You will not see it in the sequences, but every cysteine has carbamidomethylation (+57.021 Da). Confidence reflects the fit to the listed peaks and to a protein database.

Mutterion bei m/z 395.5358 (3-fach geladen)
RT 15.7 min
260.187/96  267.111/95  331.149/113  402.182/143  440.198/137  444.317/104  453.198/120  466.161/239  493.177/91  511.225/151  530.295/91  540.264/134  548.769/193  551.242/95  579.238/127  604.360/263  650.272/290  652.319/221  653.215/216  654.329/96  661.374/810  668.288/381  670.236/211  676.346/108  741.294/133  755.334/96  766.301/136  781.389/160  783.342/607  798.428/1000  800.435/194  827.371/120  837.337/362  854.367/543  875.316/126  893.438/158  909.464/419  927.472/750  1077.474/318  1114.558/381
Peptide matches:
- AWEHGCLALK, probability 99%
Modifications: only the fixed ones | Calculated mass: 1183.5808 Da | Error: +4.0 ppm | Explained intensity: 45% | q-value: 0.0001 | Protein match: Uridine kinase (AM587_10009335, W2JTM8) | Position in protein: 138-147 | Observed mass: 1183.586 Da
Assigned peaks:
* 267.11 = int. EH
* 402.18 = int. GCLA
* 444.32 = y4
* 548.77 = y9-NH3++
* 604.36 = y5
* 661.37 = y6
* 781.39 = y7-NH3
* 798.43 = y7
* 854.37 = b7
* 909.46 = y8-H2O
* 927.47 = y8

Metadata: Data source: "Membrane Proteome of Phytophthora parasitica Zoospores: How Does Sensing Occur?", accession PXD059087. The sample was prepared from Phytophthora nicotianae. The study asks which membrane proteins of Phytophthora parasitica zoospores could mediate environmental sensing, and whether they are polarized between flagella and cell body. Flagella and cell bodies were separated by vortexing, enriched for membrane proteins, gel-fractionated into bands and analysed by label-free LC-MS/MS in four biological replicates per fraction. Experimental condition: material: zoospore flagella membrane fraction; time: zoospore stage; medium: V8 liquid medium, then 2% water agar for 7 days, zoospores released in water; extract: membrane-enriched (Mem-PER), SDS-PAGE gel band in-gel tryptic digest. Proteolysis was carried out with trypsin. Spectrometer: timsTOF Pro.